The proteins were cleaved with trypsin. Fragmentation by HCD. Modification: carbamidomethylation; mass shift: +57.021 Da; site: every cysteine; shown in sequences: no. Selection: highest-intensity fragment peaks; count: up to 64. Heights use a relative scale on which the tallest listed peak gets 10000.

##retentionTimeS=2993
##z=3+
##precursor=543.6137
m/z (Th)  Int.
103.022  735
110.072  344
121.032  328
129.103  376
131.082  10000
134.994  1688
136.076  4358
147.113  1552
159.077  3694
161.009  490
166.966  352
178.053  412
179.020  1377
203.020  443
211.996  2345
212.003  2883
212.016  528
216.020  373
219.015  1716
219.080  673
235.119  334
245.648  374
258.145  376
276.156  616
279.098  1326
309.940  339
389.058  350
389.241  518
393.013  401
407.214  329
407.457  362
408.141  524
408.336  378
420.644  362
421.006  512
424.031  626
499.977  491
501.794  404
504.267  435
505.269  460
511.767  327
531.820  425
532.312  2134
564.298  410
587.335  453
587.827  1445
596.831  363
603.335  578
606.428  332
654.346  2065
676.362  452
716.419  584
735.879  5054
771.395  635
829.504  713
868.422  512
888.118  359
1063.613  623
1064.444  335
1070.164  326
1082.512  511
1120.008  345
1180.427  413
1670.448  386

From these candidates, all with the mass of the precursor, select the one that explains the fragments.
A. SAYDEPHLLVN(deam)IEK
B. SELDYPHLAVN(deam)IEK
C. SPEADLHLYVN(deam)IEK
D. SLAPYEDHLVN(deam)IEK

A, namely SAYDEPHLLVN(deam)IEK. b and y ions matched: 14 for A, 6 for B, 6 for C and 7 for D.

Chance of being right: 0.99
Labelled peaks:
147.113	y1 +K
276.156	y2 +E
389.241	y3 +I
504.267	y4 +N(deam)
603.335	y5 +V
716.419	y6 +L
829.504	y7 +L
1063.613	y9 +PH
532.312	y9^2
596.831	y10^2 +E
654.346	y11^2 +D
735.879	y12^2 +Y
771.395	y13^2 +A
159.077	b2 +SA
129.103	y1-H2O
258.145	y2-H2O
587.827	y10-H2O^2
131.082	a2
235.119	internal PH
279.098	internal YD
408.141	internal YDE
110.072	immonium H
136.076	immonium Y